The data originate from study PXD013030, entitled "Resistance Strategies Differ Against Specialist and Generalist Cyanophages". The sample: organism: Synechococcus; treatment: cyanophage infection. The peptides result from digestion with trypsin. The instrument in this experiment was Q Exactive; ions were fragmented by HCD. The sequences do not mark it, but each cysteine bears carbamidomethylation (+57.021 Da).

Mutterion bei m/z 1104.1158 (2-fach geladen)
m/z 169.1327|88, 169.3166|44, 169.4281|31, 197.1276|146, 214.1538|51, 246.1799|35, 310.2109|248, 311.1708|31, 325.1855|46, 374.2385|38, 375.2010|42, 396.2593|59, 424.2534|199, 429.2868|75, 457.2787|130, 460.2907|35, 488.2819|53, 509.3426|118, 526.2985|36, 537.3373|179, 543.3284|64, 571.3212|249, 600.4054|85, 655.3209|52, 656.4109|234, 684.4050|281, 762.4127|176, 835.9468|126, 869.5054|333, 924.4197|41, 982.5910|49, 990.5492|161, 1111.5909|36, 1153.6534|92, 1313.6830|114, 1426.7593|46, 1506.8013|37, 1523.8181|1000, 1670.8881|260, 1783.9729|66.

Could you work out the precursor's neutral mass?
2206.217 Da, i.e. (m/z − 1.00728) × 2.

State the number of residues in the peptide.
A total of 21 residues.

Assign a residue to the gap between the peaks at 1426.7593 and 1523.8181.
It works out to 97.0588, which fits proline (P) (residue mass 97.0528).

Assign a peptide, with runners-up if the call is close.
- GGIPVLFPICGNLPGDLLQVK, probability 0.99

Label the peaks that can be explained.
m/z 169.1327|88 internal-PV-28, 169.3166|44 ?, 169.4281|31 ?, 197.1276|146 internal-PV, 214.1538|51 ?, 246.1799|35 y2, 310.2109|248 internal-IPV, 311.1708|31 ?, 325.1855|46 b4, 374.2385|38 y3, 375.2010|42 ?, 396.2593|59 a5, 424.2534|199 b5, 429.2868|75 ?, 457.2787|130 internal-PVLF, 460.2907|35 ?, 488.2819|53 ?, 509.3426|118 a6, 526.2985|36 ?, 537.3373|179 b6, 543.3284|64 ?, 571.3212|249 ?, 600.4054|85 y5, 655.3209|52 internal-PICGNL, 656.4109|234 a7, 684.4050|281 b7, 762.4127|176 y14(2+), 835.9468|126 y15(2+), 869.5054|333 y8, 924.4197|41 ?, 982.5910|49 y9, 990.5492|161 y18(2+), 1111.5909|36 b11, 1153.6534|92 y11, 1313.6830|114 y12, 1426.7593|46 y13, 1506.8013|37 y14-17, 1523.8181|1000 y14, 1670.8881|260 y15, 1783.9729|66 y16.

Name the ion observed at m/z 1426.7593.
Assignment for m/z 1426.7593: y13, i.e. the last 13 residues (ICGNLPGDLLQVK), charge 1+.

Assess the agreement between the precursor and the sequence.
Taking 1104.1165 as the calculated m/z, the error equals -0.6 ppm.

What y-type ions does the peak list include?
y2, y3, y5, y8, y9, y11, y12, y13, y14, y15, y16 and y18.